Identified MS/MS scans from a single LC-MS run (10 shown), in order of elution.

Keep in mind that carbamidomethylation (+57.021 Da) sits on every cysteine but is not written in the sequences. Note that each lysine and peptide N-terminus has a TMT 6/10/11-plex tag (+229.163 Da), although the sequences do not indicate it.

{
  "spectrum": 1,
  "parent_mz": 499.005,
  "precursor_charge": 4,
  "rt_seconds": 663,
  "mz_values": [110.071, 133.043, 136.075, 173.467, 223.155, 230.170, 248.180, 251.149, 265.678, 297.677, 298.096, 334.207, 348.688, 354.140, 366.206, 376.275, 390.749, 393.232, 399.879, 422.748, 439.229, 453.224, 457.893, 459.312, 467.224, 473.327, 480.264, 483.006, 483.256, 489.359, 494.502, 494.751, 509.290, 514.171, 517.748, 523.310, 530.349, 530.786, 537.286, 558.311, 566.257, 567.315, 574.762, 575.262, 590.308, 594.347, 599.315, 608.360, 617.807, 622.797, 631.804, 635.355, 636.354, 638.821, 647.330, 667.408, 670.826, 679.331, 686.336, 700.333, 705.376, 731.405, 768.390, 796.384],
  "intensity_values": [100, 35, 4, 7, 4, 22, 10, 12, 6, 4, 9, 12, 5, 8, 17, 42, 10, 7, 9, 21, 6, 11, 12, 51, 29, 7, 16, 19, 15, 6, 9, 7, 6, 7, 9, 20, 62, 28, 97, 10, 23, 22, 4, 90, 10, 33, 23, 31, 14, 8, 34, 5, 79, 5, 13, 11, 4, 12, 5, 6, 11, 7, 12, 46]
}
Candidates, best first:
#1 YSGVCHTDLHAM(+15.99)K [confident, 99%]
Fragment assignments:
mz,ion
376.275,y1
523.310,y2
594.347,y3
297.677,y3^2+
731.405,y4
366.206,y4^2+
422.748,y5^2+
530.786,y7^2+
599.315,y8^2+
399.879,y8^3+
679.331,y9^2+
453.224,y9^3+
393.232,b1
480.264,b2
537.286,b3
636.354,b4
796.384,b5
467.224,b6^2+
517.748,b7^2+
575.262,b8^2+
631.804,b9^2+
700.333,b10^2+
459.312,y2-64
530.349,y3-64
265.678,y3-64^2+
667.408,y4-64
334.207,y4-64^2+
390.749,y5-64^2+
567.315,y8-64^2+
590.308,y8-18^2+
647.330,y9-64^2+
566.257,b8-18^2+
622.797,b9-18^2+
509.290,a3
608.360,a4
768.390,a5
483.006,parent-64^4+
494.502,parent-18^4+
494.751,parent-17^4+
223.155,int(LH-28)
251.149,int(LH)
298.096,int(CH)
354.140,int(HTD)
514.171,int(CHTD)
110.071,Imm-H
133.043,Imm-C(cam)
136.075,Imm-Y
230.170,intact tag
483.256,parent-64^4+ isotope

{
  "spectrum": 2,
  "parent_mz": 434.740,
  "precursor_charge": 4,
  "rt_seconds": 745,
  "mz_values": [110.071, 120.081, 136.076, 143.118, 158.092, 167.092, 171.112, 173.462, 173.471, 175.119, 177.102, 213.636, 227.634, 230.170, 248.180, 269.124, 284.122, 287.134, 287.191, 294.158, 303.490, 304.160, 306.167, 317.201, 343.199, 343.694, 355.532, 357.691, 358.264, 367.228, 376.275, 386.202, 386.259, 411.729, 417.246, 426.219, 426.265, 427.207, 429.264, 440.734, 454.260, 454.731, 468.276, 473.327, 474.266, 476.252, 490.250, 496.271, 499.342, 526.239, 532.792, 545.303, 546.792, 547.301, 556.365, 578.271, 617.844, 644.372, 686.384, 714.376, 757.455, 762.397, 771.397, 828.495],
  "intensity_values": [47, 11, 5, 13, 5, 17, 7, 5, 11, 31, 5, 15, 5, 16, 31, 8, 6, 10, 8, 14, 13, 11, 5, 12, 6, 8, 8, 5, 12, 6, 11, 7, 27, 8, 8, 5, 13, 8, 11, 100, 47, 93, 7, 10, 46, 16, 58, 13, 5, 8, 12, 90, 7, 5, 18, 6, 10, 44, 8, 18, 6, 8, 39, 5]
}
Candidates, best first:
#1 SHPYGHALVAGIER [confident, 99%]
Fragment assignments:
mz,ion
175.119,y1
304.160,y2
417.246,y3
474.266,y4
545.303,y5
644.372,y6
757.455,y7
828.495,y8
317.201,b1
454.260,b2
227.634,b2^2+
714.376,b4
357.691,b4^2+
771.397,b5
386.202,b5^2+
454.731,b6^2+
303.490,b6^3+
490.250,b7^2+
546.792,b8^2+
158.092,y1-17
287.134,y2-17
426.265,a2
686.384,a4
143.118,int(VA-28)
171.112,int(VA)
526.239,int(PYGHA)
110.071,Imm-H
136.076,Imm-Y
230.170,intact tag

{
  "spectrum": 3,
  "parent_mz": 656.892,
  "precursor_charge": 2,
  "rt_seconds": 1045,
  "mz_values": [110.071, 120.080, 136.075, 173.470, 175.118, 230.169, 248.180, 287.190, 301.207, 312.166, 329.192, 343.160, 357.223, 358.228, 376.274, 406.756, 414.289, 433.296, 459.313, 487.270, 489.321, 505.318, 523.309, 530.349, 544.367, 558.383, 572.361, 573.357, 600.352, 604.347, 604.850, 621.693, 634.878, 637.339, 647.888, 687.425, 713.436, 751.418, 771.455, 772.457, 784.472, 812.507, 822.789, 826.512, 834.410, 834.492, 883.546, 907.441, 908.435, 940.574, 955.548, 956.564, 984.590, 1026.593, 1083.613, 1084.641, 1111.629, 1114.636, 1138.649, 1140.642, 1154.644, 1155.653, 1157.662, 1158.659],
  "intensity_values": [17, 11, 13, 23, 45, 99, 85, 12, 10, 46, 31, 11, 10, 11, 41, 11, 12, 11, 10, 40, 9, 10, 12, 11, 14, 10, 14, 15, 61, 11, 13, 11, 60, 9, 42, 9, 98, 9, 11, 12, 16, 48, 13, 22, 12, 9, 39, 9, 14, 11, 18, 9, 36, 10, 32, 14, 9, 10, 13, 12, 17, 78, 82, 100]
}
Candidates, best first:
#1 GAEIIVATPGR [confident, 99%]
Fragment assignments:
mz,ion
175.118,y1
329.192,y3
826.512,y8
955.548,y9
1026.593,y10
287.190,b1
358.228,b2
487.270,b3
600.352,b4
713.436,b5
812.507,b6
883.546,b7
984.590,b8
312.166,y3-17
572.361,a4
647.888,parent-18^2+
230.169,intact tag

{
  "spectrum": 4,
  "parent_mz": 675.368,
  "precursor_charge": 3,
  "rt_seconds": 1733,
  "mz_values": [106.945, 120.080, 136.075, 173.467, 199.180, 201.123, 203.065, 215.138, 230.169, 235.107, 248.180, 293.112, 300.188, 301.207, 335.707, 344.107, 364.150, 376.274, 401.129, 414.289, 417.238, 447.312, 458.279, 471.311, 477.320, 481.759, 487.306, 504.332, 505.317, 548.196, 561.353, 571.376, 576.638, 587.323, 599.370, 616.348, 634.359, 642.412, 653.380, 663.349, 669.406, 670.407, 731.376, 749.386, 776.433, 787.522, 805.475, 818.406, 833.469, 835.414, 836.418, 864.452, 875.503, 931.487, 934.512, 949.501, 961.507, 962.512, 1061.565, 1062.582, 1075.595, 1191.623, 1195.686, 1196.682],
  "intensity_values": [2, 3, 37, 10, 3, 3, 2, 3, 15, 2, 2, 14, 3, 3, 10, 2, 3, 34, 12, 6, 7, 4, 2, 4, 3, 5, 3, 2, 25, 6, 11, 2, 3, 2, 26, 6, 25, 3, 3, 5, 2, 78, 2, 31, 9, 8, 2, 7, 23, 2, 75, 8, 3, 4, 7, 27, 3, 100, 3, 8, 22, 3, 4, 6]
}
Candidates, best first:
#1 AIGQAYEILSDEEK [confident, 99%]
Fragment assignments:
mz,ion
376.274,y1
505.317,y2
634.359,y3
749.386,y4
836.418,y5
949.501,y6
1062.582,y7
1191.623,y8
301.207,b1
414.289,b2
471.311,b3
599.370,b4
670.407,b5
833.469,b6
962.512,b7
1075.595,b8
487.306,y2-18
616.348,y3-18
731.376,y4-18
818.406,y5-18
931.487,y6-18
653.380,b5-17
571.376,a4
642.412,a5
805.475,a6
934.512,a7
201.123,int(LS)
203.065,int(SD)
235.107,int(AY)
293.112,int(YE)
364.150,int(AYE)
136.075,Imm-Y
230.169,intact tag

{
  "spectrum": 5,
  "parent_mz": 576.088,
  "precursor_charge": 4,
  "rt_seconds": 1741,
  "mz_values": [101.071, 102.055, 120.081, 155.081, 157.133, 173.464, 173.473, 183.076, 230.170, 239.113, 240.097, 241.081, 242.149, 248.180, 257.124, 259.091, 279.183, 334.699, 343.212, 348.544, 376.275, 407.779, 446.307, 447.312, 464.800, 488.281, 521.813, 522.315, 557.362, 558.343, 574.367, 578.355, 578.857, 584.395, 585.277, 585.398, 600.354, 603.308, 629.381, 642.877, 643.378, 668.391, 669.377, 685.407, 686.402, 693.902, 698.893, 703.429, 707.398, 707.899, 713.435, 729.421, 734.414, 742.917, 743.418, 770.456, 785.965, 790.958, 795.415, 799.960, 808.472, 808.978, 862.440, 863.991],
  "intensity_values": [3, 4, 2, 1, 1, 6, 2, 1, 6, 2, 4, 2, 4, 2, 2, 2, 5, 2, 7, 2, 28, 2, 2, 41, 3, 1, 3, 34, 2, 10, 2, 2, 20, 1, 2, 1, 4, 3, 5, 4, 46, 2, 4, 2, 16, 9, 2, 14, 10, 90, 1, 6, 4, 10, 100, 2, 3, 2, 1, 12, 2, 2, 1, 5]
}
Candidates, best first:
#1 NKLNDLEEALQQAK [confident, 99%]
Fragment assignments:
mz,ion
376.275,y1
447.312,y2
703.429,y4
407.779,b3^2+
464.800,b4^2+
522.315,b5^2+
578.857,b6^2+
643.378,b7^2+
707.899,b8^2+
743.418,b9^2+
799.960,b10^2+
863.991,b11^2+
557.362,y3-18
558.343,y3-17
686.402,y4-17
698.893,b8-18^2+
734.414,b9-18^2+
790.958,b10-18^2+
241.081,int(EE-18)
242.149,int(LQ)
257.124,int(QQ)
259.091,int(EE)
101.071,Imm-Q
102.055,Imm-E
230.170,intact tag
Further peaks fit a co-eluting peptide: LEQLGENLDALER/3 at m/z 576.98, with y4 488.281, b3 600.354, y5 603.308, b4 713.435, b5 770.456

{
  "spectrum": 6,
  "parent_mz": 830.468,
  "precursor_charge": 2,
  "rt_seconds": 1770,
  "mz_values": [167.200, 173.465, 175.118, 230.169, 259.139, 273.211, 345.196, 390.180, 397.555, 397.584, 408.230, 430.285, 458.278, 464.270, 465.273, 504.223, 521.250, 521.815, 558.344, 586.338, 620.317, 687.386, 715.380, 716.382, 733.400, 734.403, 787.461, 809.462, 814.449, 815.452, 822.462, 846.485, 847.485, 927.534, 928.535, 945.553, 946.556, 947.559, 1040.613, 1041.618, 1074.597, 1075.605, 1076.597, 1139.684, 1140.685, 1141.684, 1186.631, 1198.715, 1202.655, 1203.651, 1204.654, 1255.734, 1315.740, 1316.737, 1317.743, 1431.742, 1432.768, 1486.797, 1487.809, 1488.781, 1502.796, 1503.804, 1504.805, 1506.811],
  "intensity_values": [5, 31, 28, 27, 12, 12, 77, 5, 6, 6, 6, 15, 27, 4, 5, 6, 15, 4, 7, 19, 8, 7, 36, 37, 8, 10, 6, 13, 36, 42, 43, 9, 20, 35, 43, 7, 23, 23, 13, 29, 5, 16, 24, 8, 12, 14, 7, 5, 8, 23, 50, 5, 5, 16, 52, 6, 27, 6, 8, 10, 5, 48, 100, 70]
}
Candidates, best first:
#1 DIQEVILVGGMTR [confident, 99%]
Fragment assignments:
mz,ion
175.118,y1
521.250,y5
620.317,y6
733.400,y7
846.485,y8
945.553,y9
1074.597,y10
1202.655,y11
1315.740,y12
345.196,b1
458.278,b2
586.338,b3
715.380,b4
814.449,b5
927.534,b6
1040.613,b7
1139.684,b8
259.139,y2-17
390.180,y3-17
504.223,y5-17
464.270,y9-18^2+
430.285,a2
558.344,a3
687.386,a4
230.169,intact tag

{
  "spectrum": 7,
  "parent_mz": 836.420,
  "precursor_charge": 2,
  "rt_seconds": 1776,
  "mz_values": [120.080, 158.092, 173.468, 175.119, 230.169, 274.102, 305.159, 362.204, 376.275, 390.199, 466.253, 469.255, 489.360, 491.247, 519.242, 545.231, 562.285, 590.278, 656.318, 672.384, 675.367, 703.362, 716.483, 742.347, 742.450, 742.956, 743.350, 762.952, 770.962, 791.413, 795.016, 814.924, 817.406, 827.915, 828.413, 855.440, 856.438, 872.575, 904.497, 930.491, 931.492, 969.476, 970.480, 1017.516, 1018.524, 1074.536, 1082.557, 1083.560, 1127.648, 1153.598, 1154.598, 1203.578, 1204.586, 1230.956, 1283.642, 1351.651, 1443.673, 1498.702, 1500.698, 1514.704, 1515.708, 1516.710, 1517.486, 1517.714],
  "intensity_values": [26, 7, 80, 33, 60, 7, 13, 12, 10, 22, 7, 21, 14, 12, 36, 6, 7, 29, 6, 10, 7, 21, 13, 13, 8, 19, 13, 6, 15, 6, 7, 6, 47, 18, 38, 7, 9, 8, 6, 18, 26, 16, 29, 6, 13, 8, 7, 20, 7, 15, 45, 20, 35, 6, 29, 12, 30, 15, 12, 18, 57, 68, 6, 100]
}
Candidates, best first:
#1 CEALNISGEFFR [confident, 99%]
Fragment assignments:
mz,ion
175.119,y1
469.255,y3
742.347,y6
855.440,y7
969.476,y8
1082.557,y9
1153.598,y10
390.199,b1
519.242,b2
590.278,b3
703.362,b4
817.406,b5
930.491,b6
1017.516,b7
1074.536,b8
1203.578,b9
158.092,y1-17
305.159,y2-17
362.204,a1
491.247,a2
562.285,a3
675.367,a4
827.915,parent-17^2+
274.102,int(SGE)
120.080,Imm-F
230.169,intact tag

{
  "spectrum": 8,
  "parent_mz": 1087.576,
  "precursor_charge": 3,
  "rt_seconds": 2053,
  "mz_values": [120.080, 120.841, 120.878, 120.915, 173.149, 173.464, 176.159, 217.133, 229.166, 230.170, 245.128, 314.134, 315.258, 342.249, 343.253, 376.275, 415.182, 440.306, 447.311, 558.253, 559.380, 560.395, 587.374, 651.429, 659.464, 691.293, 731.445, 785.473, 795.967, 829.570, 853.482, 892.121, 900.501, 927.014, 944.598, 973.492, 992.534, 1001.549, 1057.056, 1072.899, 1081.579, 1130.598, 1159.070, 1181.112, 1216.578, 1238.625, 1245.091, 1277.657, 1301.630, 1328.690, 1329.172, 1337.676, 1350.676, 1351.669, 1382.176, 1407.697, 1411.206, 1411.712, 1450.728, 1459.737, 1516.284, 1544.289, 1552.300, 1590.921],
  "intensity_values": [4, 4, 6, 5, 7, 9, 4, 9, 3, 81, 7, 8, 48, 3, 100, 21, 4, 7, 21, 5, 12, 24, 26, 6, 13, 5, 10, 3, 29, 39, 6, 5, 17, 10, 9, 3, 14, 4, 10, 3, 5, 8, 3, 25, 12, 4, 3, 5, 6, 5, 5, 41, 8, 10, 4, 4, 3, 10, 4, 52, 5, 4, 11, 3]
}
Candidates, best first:
#1 LPFPTDTFEMFDECKDGLVLAK [confident, 99%]
Fragment assignments:
mz,ion
376.275,y1
447.311,y2
560.395,y3
659.464,y4
829.570,y6
944.598,y7
651.429,y8^2+
731.445,y9^2+
1590.921,y10
795.967,y10^2+
853.482,y11^2+
927.014,y12^2+
992.534,y13^2+
1057.056,y14^2+
1130.598,y15^2+
1181.112,y16^2+
1238.625,y17^2+
1337.676,y19^2+
892.121,y19^3+
1411.206,y20^2+
1459.737,y21^2+
973.492,y21^3+
343.253,b1
440.306,b2
587.374,b3
785.473,b5
900.501,b6
1001.549,b7
1277.657,b9
1159.070,b15^2+
1216.578,b16^2+
1245.091,b17^2+
1301.630,b18^2+
1407.697,b20^2+
1329.172,y19-17^2+
1450.728,y21-18^2+
315.258,a1
559.380,a3
1081.579,parent-18^3+
217.133,int(PF-28)
245.128,int(PF)
314.134,int(PTD)
415.182,int(PTDT)
558.253,int(PFPTD)
691.293,int(PTDTFE)
120.080,Imm-F
230.170,intact tag
1411.712,y20^2+ isotope

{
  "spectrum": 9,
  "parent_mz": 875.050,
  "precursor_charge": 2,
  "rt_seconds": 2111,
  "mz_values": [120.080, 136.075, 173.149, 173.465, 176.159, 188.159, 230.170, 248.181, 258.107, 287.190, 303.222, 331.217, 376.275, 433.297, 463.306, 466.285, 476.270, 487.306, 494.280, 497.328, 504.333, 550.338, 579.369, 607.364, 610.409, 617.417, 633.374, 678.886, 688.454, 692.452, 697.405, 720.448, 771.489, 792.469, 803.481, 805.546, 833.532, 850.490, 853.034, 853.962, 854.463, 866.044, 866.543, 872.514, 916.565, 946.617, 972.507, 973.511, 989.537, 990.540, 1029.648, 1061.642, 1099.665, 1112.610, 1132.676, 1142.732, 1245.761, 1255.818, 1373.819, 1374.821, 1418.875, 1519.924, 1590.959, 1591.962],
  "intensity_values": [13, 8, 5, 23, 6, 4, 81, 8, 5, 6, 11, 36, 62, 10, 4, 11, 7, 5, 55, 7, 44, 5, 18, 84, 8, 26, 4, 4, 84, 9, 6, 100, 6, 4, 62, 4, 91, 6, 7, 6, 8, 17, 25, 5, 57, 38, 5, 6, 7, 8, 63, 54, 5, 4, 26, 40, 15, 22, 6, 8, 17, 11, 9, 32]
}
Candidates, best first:
#1 TYLLLIDALQK [confident, 99%]
Fragment assignments:
mz,ion
376.275,y1
504.333,y2
617.417,y3
688.454,y4
803.481,y5
916.565,y6
1029.648,y7
1142.732,y8
1255.818,y9
1418.875,y10
331.217,b1
494.280,b2
607.364,b3
720.448,b4
833.532,b5
946.617,b6
1061.642,b7
1132.676,b8
1245.761,b9
1373.819,b10
487.306,y2-17
476.270,b2-18
303.222,a1
466.285,a2
579.369,a3
692.452,a4
866.044,parent-18^2+
136.075,Imm-Y
230.170,intact tag
866.543,parent-18^2+ isotope
1374.821,b10 isotope

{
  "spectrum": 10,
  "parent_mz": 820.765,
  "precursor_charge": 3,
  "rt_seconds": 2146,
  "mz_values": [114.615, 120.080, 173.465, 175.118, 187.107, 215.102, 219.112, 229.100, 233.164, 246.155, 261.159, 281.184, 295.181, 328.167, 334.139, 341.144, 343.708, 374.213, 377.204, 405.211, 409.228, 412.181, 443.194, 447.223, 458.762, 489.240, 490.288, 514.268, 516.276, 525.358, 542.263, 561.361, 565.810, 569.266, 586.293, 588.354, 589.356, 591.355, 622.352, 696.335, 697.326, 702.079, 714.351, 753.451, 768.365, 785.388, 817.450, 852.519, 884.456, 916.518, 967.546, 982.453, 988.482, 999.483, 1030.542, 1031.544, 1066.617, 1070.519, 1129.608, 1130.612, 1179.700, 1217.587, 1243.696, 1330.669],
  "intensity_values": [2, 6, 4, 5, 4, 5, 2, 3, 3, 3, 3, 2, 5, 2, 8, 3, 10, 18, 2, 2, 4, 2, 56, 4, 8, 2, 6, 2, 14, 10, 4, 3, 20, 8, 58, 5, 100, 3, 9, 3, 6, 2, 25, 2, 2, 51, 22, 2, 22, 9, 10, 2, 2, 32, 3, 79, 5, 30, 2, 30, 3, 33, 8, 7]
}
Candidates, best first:
#1 M(+15.99)LVPMVDVIFADVAQPDQAR [confident, 99%]
Fragment assignments:
mz,ion
175.118,y1
246.155,y2
374.213,y3
489.240,y4
586.293,y5
714.351,y6
785.388,y7
884.456,y8
999.483,y9
1070.519,y10
1217.587,y11
1330.669,y12
377.204,b1
490.288,b2
589.356,b3
817.450,b5
916.518,b6
1031.544,b7
1130.612,b8
1243.696,b9
569.266,y5-17
696.335,y6-18
697.326,y6-17
768.365,y7-17
982.453,y9-17
525.358,b3-64
753.451,b5-64
852.519,b6-64
967.546,b7-64
1066.617,b8-64
1179.700,b9-64
561.361,a3
187.107,int(VD-28)
215.102,int(VD)
219.112,int(FA)
229.100,int(PM)
233.164,int(IF-28)
261.159,int(IF)
328.167,int(VPM)
334.139,int(FAD)
341.144,int(QPD)
412.181,int(AQPD)
443.194,int(PMVD)
447.223,int(IFAD)
542.263,int(PMVDV)
120.080,Imm-F

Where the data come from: The specimen is from Thermochaetoides thermophila. Digestion: trypsin. Fragment spectra were generated by HCD and measured on Q Exactive Plus.